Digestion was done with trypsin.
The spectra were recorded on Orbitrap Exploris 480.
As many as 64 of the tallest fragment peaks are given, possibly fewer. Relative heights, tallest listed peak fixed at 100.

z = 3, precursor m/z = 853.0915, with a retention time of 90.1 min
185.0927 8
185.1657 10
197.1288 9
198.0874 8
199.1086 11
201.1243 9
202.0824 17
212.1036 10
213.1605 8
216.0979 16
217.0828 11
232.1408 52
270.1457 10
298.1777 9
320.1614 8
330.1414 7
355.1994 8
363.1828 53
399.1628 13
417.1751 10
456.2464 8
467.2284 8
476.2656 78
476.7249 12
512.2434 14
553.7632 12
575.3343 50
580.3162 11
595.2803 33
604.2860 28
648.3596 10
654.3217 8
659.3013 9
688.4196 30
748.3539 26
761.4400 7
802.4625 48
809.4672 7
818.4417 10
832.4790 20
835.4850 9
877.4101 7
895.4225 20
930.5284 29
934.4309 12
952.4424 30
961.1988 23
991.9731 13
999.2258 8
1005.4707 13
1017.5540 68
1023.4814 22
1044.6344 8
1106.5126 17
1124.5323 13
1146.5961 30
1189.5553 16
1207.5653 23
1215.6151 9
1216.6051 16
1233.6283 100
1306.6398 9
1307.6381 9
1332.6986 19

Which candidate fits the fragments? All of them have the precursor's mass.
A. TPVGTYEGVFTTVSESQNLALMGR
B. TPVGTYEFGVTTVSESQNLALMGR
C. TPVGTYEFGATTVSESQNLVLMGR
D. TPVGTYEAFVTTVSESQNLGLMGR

C, i.e. TPVGTYEFGATTVSESQNLVLMGR.

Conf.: 0.98
Assigned peaks: 185.1657 int LV-CO, 197.1288 int PV, 198.0874 int SQ-H2O, 199.1086 b2, 201.1243 int TV, 213.1605 int LV, 216.0979 int SQ, 217.0828 int SE, 232.1408 y2, 298.1777 b3, 330.1414 int SQN, 355.1994 b4, 363.1828 y3, 456.2464 b5, 476.2656 y4, 575.3343 y5, 688.4196 y6, 748.3539 b7, 802.4625 y7, 877.4101 b8-H2O, 895.4225 b8, 930.5284 y8, 934.4309 b9-H2O, 952.4424 b9, 1005.4707 b10-H2O, 1017.5540 y9, 1023.4814 b10, 1106.5126 b11-H2O, 1124.5323 b11, 1146.5961 y10, 1207.5653 b12-H2O, 1215.6151 y11-H2O, 1216.6051 y11-NH3, 1233.6283 y11, 1306.6398 b13-H2O, 1307.6381 b13-H2O isotope, 1332.6986 y12